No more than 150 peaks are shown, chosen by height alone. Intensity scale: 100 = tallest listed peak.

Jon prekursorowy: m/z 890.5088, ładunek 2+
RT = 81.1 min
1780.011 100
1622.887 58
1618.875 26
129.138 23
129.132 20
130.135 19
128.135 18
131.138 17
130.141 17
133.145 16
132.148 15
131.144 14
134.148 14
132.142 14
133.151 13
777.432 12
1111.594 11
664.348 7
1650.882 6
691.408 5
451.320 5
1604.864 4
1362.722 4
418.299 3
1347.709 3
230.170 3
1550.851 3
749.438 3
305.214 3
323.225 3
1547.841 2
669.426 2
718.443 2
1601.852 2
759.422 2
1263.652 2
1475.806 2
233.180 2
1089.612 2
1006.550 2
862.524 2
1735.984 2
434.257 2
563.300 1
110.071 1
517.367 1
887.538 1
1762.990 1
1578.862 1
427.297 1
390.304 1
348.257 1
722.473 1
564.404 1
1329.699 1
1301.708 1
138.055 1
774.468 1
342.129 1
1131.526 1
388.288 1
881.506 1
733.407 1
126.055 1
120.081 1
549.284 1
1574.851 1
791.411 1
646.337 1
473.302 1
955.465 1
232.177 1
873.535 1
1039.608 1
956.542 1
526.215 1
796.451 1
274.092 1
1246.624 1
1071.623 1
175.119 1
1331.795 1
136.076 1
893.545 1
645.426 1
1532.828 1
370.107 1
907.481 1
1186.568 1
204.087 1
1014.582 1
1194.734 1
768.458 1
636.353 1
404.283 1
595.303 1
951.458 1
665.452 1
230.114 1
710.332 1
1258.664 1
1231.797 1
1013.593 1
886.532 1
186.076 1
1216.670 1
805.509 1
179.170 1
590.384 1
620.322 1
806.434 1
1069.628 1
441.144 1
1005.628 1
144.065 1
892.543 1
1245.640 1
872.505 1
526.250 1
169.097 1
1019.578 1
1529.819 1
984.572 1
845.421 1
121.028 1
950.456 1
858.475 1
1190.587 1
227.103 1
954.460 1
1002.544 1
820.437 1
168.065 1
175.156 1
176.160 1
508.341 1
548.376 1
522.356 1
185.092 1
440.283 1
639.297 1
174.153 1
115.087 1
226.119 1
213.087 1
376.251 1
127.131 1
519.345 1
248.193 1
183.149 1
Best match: (+304.21)-LVQEVTDFAK(+304.21) with a sodium ion in place of a proton (+21.982 Da) (unlocalised) (confidence 0.40)
Fragment ions:
imm F 120.081
reporter ion 127.131
reporter ion 128.135
reporter ion 129.132
reporter ion 129.138
reporter ion 130.135
reporter ion 130.141
reporter ion 131.138
reporter ion 131.144
reporter ion 132.142
reporter ion 132.148
reporter ion 133.145
reporter ion 133.151
reporter ion 134.148
tag ion 305.214
a1 390.304
b1 418.299
y1 451.320
b2 517.367
y2 522.356
b3 645.426
y3 669.426
b4 774.468
y4 806.434
b5 873.535
precursor-H2O++ 881.506
y5 907.481
y6 1006.550
b7 1111.594
y8-H2O 1245.640
y8-NH3 1246.624
b8 1258.664
y8 1263.652
a9 1301.708
b9 1329.699
y9 1362.722
precursor 1780.011

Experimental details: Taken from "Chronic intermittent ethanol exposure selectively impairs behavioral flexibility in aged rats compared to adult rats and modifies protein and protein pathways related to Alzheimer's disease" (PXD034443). Sample organism: Rattus norvegicus. The sample: material: hippocampus; time: aged (70 weeks old at start); tmt mix: ethanol gavage and water gavage rats; fraction: 4. Digest: trypsin. Run on Q Exactive HF.